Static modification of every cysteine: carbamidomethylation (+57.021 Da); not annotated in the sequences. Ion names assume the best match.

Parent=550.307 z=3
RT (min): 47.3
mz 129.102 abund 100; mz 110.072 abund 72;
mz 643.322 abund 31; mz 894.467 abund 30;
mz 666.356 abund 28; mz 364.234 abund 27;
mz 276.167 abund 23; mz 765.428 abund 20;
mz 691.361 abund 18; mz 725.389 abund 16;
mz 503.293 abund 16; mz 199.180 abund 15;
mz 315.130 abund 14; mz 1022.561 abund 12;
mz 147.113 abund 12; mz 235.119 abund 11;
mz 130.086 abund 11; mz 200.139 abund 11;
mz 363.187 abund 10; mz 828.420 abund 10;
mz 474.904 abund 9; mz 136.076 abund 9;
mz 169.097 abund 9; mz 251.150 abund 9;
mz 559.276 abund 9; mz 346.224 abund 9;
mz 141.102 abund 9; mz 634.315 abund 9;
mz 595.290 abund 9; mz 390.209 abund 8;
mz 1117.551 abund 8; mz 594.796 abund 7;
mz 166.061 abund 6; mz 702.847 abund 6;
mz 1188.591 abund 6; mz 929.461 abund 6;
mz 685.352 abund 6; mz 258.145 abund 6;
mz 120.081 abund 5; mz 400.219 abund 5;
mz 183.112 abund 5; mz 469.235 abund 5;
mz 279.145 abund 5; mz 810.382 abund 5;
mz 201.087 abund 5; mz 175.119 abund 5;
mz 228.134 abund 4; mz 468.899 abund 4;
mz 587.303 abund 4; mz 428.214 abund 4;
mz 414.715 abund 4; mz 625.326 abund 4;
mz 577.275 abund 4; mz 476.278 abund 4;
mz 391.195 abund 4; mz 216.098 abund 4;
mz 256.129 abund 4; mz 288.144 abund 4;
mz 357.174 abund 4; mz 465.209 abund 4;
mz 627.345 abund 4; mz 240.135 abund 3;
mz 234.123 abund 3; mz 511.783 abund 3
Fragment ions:
175.12,y1 +R
276.17,y2 +T
390.21,y3 +N
503.29,y4 +L
666.36,y5 +Y
765.43,y6 +V
894.47,y7 +E
1022.56,y8 +K
511.78,y8^2
725.39,y12^2
200.14,b2 +AK
400.22,b4 +AE
627.35,b6 +NL
183.11,b2-NH3
315.13,internal-AEN
357.17,internal-ENL
391.20,internal-YLN
428.21,internal-AENL
136.08,imm Y
Sequence: AKAENLKEVYLNTR
Conf.: high
Formula: C72H121N21O23 | Explained intensity: 30% | Cleavages seen: 10 of 13 | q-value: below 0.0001 | From protein: Glutamyl-tRNA(Gln) amidotransferase subunit A (gatA, A0AAI8MKQ4) | Position in protein: 304-317 | Protein's organism: Helicobacter cinaedi

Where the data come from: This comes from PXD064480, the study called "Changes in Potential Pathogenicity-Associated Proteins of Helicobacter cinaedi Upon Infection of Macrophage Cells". The sample derives from Helicobacter cinaedi CCUG 18818 = ATCC BAA-847. Conditions of this sample: strain: ATCC BAA-847. The sample was digested using trypsin. MS used: Q Exactive HF.